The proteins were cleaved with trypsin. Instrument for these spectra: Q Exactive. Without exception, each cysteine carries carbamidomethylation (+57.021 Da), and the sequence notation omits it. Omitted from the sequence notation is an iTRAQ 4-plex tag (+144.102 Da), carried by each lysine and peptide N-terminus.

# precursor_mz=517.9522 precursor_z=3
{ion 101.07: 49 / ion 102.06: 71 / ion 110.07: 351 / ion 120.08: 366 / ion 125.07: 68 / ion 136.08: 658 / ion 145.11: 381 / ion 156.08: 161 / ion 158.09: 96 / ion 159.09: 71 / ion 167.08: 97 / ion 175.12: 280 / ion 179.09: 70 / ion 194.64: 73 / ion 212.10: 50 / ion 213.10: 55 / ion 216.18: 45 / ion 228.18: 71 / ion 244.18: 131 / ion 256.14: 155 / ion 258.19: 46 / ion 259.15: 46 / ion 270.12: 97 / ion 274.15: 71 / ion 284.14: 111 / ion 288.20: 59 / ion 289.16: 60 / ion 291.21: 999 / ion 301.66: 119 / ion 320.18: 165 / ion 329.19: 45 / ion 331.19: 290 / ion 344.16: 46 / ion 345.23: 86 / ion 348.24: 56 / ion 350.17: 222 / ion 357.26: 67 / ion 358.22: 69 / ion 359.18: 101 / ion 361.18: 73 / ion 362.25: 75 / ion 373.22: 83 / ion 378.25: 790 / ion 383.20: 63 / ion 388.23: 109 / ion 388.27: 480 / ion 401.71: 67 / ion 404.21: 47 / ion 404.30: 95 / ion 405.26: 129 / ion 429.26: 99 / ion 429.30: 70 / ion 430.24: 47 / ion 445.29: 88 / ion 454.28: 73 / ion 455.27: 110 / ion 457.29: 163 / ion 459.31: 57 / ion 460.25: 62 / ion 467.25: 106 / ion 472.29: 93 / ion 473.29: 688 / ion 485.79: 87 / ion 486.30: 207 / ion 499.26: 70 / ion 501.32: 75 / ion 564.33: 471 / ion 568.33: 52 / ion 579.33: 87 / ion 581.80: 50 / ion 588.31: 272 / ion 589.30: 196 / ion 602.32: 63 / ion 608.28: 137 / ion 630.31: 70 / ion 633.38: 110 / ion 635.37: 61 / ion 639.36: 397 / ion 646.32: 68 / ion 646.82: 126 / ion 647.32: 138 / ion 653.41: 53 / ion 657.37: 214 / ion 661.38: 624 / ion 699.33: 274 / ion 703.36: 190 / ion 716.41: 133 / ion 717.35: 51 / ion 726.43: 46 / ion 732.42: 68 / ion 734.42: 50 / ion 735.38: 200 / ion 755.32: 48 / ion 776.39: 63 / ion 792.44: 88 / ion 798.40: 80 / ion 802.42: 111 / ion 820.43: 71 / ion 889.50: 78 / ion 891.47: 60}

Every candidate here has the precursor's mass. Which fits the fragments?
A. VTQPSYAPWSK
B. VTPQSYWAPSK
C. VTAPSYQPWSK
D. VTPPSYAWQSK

Option A: VTQPSYAPWSK.

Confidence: 99%
Peak assignments: [(291.21, "y1"), (378.25, "y2"), (564.33, "y3"), (661.38, "y4"), (331.19, "y4^2"), (732.42, "y5"), (244.18, "b1"), (345.23, "b2"), (473.29, "b3"), (657.37, "b5"), (820.43, "b6"), (891.47, "b7"), (274.15, "y3-17^2"), (455.27, "b3-18"), (639.36, "b5-18"), (802.42, "b6-18"), (216.18, "a1"), (445.29, "a3"), (792.44, "a6"), (256.14, "PW-28 internal"), (284.14, "PW internal"), (101.07, "Imm-Q"), (136.08, "Imm-Y"), (159.09, "Imm-W"), (145.11, "intact tag")]